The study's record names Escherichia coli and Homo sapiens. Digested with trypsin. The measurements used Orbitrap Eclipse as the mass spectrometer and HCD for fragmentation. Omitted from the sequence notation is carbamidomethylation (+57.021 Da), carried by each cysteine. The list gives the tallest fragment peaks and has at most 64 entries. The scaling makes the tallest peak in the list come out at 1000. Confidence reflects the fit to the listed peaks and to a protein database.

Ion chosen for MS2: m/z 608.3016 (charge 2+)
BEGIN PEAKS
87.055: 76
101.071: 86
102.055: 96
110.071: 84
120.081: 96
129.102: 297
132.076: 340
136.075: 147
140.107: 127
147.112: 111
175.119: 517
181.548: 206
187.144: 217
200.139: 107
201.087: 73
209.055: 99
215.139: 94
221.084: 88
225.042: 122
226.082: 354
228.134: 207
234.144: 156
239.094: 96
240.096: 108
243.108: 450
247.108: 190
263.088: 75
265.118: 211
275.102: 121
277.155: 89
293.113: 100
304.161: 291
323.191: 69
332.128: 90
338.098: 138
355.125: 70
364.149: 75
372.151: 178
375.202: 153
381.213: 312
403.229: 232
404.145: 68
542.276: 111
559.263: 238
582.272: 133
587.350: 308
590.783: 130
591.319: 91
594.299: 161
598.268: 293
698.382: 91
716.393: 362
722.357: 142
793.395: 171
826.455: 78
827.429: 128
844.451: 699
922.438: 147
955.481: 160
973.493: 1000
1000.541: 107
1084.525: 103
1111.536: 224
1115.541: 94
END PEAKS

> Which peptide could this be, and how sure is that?
NQEQEK(+56.03)VER (prob. 0.90)

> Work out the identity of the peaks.
a1 (87.055), Imm-Q (101.071), Imm-E (102.055), y1 (175.119), b2-NH3 (226.082), b2 (243.108), y2 (304.161), b3-NH3 (355.125), b3 (372.151), y3 (403.229), y8-H2O++ (542.276), y4 (587.350), y5-H2O (698.382), y5 (716.393), y6-NH3 (827.429), y6 (844.451), y7-H2O (955.481), y7 (973.493), y8-NH3 (1084.525)